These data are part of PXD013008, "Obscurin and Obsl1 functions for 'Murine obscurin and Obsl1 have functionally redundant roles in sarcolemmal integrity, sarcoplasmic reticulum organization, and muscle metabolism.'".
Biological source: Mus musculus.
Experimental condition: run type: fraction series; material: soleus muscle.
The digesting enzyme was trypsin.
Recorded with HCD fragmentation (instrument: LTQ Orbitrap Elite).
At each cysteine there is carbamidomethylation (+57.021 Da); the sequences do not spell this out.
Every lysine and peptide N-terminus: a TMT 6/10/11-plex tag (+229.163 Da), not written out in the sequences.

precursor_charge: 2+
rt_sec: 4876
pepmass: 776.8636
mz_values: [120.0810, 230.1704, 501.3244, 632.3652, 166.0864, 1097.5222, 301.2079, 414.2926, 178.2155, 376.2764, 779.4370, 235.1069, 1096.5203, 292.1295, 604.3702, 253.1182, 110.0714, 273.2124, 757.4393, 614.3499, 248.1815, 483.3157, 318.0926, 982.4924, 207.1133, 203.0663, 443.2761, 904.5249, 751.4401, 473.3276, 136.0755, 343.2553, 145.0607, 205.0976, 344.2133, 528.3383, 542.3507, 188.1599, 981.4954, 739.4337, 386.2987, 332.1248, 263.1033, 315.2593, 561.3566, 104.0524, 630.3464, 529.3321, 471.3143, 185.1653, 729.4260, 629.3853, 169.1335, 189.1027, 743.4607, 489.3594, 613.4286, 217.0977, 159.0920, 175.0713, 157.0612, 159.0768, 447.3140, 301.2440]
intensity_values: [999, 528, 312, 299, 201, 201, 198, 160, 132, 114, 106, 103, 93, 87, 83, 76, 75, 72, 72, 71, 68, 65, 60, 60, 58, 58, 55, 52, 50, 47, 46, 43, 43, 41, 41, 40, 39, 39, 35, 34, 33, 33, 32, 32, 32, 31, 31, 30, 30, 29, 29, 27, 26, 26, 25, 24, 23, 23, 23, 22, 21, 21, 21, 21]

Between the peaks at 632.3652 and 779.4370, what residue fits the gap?
Difference 147.0718, in line with phenylalanine (F) (residue mass 147.0684).

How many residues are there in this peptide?
12 amino acid residues.

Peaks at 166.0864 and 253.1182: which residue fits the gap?
They sit 87.0318 apart, and that matches serine (S) (residue mass 87.0320).

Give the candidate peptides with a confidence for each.
ALSMFSDDFGSF
Posterior probability: 99%
Other contenders: none found

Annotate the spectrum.
imm. M 104.05, imm. F 120.08, int GS 145.06, y1 166.09, int SD-28 175.07, int SD 203.07, int FG 205.10, cleaved tag 230.17, y2-18 235.11, y2 253.12, int DF 263.10, a1 273.21, y3-18 292.13, b1 301.21, int SDD 318.09, a2 386.30, b2 414.29, a3 473.33, b3-18 483.32, b3 501.32, a4 604.37, b4-18 614.35, b4 632.37, a5 751.44, b5 779.44, b7 981.50, b8 1096.52

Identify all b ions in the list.
b1, b2, b3, b4, b5, b7 and b8.

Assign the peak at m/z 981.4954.
m/z 981.4954 is assigned as b7, that is, the first 7 residues (ALSMFSD), charge 1+.

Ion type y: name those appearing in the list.
y1 and y2.

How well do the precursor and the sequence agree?
+0.5 ppm, based on a calculated m/z of 776.8632.